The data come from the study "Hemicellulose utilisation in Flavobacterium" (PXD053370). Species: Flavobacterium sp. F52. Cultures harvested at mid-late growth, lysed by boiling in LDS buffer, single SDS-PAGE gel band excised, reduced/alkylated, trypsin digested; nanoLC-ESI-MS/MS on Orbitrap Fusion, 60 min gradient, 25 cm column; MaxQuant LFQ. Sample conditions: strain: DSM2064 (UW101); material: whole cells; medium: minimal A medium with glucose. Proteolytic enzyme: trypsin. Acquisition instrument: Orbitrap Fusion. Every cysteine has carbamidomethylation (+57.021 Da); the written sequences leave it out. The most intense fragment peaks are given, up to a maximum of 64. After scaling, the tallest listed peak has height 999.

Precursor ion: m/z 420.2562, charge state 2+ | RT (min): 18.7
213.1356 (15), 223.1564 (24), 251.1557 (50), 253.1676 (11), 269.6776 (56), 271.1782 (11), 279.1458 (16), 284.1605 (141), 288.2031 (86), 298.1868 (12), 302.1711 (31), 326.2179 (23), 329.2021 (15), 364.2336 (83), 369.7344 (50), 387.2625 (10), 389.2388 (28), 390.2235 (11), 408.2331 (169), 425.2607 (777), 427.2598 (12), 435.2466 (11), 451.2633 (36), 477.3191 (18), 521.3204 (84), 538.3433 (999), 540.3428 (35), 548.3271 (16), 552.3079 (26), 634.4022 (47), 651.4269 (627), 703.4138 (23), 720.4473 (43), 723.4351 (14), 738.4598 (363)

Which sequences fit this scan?
TSLIHIR, 0.99

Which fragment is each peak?
269.6776	y4^2
271.1782	y2-17
284.1605	b3-18
288.2031	y2
302.1711	b3
326.2179	y5^2
364.2336	internal-LIH
369.7344	y6^2
408.2331	y3-17
425.2607	y3
451.2633	internal-SLIH
477.3191	internal-LIHI
521.3204	y4-17
538.3433	y4
552.3079	b5
634.4022	y5-17
651.4269	y5
720.4473	y6-18
738.4598	y6